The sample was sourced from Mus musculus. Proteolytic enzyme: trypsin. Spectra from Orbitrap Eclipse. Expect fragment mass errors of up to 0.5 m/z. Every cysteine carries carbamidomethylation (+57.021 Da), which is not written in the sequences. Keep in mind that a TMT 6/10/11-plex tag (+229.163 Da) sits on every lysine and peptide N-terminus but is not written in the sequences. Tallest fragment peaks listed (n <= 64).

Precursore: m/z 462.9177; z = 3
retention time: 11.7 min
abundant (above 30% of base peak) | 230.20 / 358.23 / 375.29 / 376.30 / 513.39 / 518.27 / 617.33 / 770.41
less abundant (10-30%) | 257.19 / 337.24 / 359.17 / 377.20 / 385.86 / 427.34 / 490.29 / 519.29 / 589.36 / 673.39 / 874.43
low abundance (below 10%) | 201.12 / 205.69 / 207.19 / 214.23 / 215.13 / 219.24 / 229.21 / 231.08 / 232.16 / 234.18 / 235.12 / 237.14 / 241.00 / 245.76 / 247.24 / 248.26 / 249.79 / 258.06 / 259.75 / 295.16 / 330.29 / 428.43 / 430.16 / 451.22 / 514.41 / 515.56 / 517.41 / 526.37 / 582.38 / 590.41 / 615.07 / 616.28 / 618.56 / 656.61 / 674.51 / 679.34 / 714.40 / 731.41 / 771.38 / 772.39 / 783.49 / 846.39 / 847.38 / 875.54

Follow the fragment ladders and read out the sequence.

The precursor, m/z 462.9177 with charge state 3+, has neutral mass 1385.731 Da.

y ladder (C-terminus first), start = water + proton (19.018):
y1 376.30: +357.28 = K(+229.16)
y2 513.39: +137.09 = H
y3 673.39: +160.00 = C(+57.02)
y4 770.41: +97.02 = P
Remainder from the last y ion to MH+: 616.33 = unidentified residues

b series, N-terminal end first, starting from the mass of a proton (1.007):
b2 518.27: +517.26 = a mass that would fit C(+57.02) + Q, after taking off the terminal +229.16
b3 617.33: +99.06 = V
b4 714.40: +97.07 = P
b5 874.43: +160.03 = C(+57.02)
Beyond the last b ion, up to the whole peptide (MH+, less water): 494.30 = a mass that would fit H + K(+229.16)

Combined: <gap 517.26>VPCHK. These steps give only the mass of each gap.

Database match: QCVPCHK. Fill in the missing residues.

(tmt)-QC(cam) accounts for the 517.26 gap (calc. 517.252).
Whole peptide: calculated 1385.731 Da, measured 1385.731.

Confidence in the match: 0.99
Peaks accounted for:
- y2 2+, 257.19
- a1, 330.29
- y3 2+, 337.24
- y1, 376.30
- y1 isotope, 377.20
- y4 2+, 385.86
- a2, 490.29
- y2, 513.39
- y2 isotope, 514.41
- b2, 518.27
- b2 isotope, 519.29
- a3, 589.36
- b3, 617.33
- y3, 673.39
- y3 isotope, 674.51
- b4, 714.40
- y4, 770.41
- y4 isotope, 771.38
- b5, 874.43
- b5 isotope, 875.54